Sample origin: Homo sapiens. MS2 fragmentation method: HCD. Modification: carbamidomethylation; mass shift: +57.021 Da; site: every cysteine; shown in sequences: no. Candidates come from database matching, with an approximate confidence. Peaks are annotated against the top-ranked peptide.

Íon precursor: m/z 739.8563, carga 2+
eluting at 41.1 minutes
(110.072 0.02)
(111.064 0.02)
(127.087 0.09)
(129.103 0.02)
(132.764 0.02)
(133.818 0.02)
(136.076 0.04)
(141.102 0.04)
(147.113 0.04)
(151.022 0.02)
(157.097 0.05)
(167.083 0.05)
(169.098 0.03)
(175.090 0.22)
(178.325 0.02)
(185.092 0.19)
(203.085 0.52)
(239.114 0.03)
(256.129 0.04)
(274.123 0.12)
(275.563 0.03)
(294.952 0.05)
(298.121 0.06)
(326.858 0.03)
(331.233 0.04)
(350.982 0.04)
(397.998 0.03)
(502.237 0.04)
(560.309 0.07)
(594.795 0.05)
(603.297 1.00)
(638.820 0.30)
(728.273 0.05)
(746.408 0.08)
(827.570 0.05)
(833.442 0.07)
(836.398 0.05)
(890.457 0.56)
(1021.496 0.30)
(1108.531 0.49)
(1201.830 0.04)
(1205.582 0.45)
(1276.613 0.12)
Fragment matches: 147.113 is y1+, 331.233 is y3+, 560.309 is y5+, 746.408 is y7+, 833.442 is y8+, 890.457 is y9+, 1021.496 is y10+, 1108.531 is y11+, 1205.582 is y12+, 603.297 is y12++, 1276.613 is y13+, 638.820 is y13++, 203.085 is b2+, 274.123 is b3+, 129.103 is y1-H2O+, 175.090 is a2+, 141.102 is internal AP-CO, 157.097 is internal PS-CO, 167.083 is internal PS-H2O, 169.098 is internal AP, 185.092 is internal PS, 256.129 is internal APS
Possible peptides: {"AMAPSMGSSVNDALK": 0.99}
PTMs: none | Formula: C60H103N17O22S2 | Calculated mass: 1477.6905 Da | Intensity explained: 85% | Bonds covered: 10 of 14 | Organism: Homo sapiens | Precursor neutral mass: 1477.698 Da | Residues the ladder does not order: A1-M2, S9-V10, N11-D12, A13-L14